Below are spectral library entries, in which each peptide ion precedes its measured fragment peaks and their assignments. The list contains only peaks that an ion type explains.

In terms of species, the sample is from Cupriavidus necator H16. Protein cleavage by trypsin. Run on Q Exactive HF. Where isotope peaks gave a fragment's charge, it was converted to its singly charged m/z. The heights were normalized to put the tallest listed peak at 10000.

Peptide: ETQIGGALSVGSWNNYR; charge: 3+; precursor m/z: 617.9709
101.072, 3730 (imm(Q)) / 102.055, 1940 (a(1)) / 129.066, 1160 (internal GA) / 136.076, 2925 (imm(Y)) / 158.093, 793 (y(1)-NH3)
159.092, 6108 (imm(W)) / 173.129, 1138 (internal LS-CO) / 175.119, 4250 (y(1)) / 183.113, 1451 (internal LS-H2O) / 186.087, 2239 (internal GGA)
201.124, 1288 (internal LS) / 212.103, 908 (internal TQ-H2O) / 213.087, 1427 (b(2)-H2O) / 228.133, 955 (internal IGG) / 230.112, 1370 (internal TQ)
244.130, 714 (internal SVG) / 299.171, 1541 (internal QIG) / 321.153, 1581 (y(2)-NH3) / 338.185, 1063 (y(2)) / 341.144, 3806 (b(3)-H2O)
359.154, 1236 (b(3)) / 452.224, 1179 (y(3)) / 566.267, 4851 (y(4)) / 639.309, 797 (b(7)-H2O) / 657.317, 997 (b(7))
752.347, 2281 (y(5)) / 839.382, 2081 (y(6)) / 840.401, 2717 (b(9)-NH3) / 879.385, 904 (y(7)-NH3) / 896.397, 10000 (y(7))
995.471, 1125 (y(8))
Confidence: very high, 99%

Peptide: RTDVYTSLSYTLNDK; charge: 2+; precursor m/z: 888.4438
129.102, 9087 (y(1)-H2O) / 130.087, 5293 (y(1)-NH3) / 136.075, 8706 (imm(Y)) / 147.113, 10000 (y(1)) / 215.139, 1472 (internal TL)
262.140, 8608 (y(2)) / 359.155, 3108 (y(3)-NH3) / 373.182, 6792 (b(3)) / 376.181, 6855 (y(3)) / 472.249, 2727 (b(4))
489.269, 2649 (y(4)) / 590.312, 2581 (y(5)) / 635.307, 1387 (b(5)) / 823.388, 1998 (b(7)) / 936.478, 3867 (b(8))
1005.509, 1693 (b(9)-H2O) / 1023.505, 2566 (b(9)) / 1287.616, 3218 (b(11)) / 1775.879, 9561 (parent)
Confidence: very high, 99%

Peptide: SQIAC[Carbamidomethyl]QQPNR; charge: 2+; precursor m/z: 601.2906
101.072, 671 (imm(Q)) / 133.043, 498 (imm(C(cam))) / 175.120, 817 (y(1)) / 185.129, 372 (internal IA) / 188.104, 463 (a(2))
198.087, 312 (b(2)-H2O) / 199.072, 1012 (b(2)-NH3) / 216.098, 10000 (b(2)) / 232.077, 255 (internal AC[Carbamidomethyl]) / 329.182, 1069 (b(3))
369.188, 549 (y(3)-NH3) / 382.208, 232 (b(4)-H2O) / 386.214, 1842 (y(3)) / 400.221, 312 (b(4)) / 514.274, 545 (y(4))
642.330, 455 (y(5)) / 802.352, 1670 (y(6)) / 873.397, 4607 (y(7)) / 986.482, 2817 (y(8))
Confidence: very high, 99%